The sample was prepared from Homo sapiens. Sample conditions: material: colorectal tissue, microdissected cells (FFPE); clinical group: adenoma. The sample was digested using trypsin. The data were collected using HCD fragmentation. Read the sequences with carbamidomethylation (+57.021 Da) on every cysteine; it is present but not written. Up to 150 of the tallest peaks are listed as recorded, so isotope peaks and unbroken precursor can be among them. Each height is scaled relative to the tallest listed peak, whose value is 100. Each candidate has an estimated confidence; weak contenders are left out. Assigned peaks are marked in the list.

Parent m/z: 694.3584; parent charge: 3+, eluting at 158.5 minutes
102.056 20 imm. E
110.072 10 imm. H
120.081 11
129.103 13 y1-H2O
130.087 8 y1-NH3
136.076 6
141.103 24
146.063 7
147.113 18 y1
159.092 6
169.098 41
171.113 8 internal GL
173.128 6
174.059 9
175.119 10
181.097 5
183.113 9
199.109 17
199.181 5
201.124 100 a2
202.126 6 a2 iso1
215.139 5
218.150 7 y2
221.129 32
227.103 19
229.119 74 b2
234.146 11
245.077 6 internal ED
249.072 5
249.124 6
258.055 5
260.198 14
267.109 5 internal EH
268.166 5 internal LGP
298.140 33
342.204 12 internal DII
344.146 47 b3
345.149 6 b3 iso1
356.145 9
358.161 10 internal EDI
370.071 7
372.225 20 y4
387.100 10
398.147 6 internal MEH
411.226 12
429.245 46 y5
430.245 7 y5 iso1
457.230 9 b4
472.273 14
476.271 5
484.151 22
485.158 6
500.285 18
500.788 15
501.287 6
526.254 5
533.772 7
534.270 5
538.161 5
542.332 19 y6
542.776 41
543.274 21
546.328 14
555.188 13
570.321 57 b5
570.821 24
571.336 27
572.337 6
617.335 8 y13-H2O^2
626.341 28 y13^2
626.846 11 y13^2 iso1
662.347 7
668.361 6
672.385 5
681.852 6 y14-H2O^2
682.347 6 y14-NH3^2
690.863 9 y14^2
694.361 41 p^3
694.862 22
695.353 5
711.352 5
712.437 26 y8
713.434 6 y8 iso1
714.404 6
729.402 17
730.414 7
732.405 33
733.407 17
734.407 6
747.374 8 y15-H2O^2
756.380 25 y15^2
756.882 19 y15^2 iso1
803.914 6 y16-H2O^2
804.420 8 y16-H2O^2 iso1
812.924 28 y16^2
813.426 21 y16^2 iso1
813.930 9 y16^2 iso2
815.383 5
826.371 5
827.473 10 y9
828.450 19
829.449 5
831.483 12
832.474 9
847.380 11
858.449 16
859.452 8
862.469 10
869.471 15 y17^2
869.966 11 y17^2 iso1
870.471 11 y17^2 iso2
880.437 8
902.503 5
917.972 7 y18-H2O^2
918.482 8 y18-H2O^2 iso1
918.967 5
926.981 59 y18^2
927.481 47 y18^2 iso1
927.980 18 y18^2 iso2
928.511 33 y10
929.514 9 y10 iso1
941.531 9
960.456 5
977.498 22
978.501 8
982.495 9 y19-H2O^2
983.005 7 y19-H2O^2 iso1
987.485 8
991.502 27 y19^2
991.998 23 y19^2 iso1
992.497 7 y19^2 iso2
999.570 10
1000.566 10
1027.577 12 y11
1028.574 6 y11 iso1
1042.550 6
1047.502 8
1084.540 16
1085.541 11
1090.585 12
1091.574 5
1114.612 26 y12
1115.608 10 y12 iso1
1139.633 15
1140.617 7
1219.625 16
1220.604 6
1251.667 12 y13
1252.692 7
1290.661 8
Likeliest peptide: VEDIIMEHSVTDGLLGPGAK (confident)
Modifications: none
Calculated monoisotopic mass: 2080.0511 Da
Precursor mass error: +1.1 ppm
Intensity explained: 53%
Bonds covered: 17 of 19
Precursor neutral mass: 2080.053 Da